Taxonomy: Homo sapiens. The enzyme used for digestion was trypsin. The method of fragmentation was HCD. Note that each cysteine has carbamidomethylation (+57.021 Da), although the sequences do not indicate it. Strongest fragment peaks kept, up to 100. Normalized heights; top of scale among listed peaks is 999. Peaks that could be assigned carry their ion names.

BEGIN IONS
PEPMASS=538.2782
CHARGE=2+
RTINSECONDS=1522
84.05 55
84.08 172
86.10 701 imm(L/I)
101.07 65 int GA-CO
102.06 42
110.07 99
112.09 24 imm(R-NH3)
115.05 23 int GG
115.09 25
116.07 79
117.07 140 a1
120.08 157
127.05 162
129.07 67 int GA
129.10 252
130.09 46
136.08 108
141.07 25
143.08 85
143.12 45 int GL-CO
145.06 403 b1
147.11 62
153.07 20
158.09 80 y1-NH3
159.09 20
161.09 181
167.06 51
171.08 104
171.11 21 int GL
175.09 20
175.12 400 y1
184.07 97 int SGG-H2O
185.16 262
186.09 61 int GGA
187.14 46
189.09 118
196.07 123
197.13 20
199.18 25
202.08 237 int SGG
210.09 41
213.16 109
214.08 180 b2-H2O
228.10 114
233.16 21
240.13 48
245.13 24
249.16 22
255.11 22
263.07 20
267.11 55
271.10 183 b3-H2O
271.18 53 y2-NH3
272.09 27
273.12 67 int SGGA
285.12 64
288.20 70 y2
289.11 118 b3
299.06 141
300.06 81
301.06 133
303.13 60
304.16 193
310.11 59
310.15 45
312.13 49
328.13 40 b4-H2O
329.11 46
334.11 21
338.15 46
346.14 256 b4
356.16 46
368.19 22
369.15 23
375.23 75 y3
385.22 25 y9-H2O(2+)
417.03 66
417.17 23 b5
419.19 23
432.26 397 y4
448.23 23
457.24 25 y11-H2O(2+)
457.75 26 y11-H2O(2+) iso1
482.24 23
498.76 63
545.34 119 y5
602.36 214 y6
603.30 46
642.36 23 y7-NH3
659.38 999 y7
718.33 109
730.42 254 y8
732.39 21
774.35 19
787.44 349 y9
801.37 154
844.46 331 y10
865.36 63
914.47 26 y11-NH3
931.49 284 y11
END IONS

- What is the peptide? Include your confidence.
  [Carbamyl]-TSGGAGGLGSLR
ID confidence: 0.99

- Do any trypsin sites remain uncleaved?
  It has none.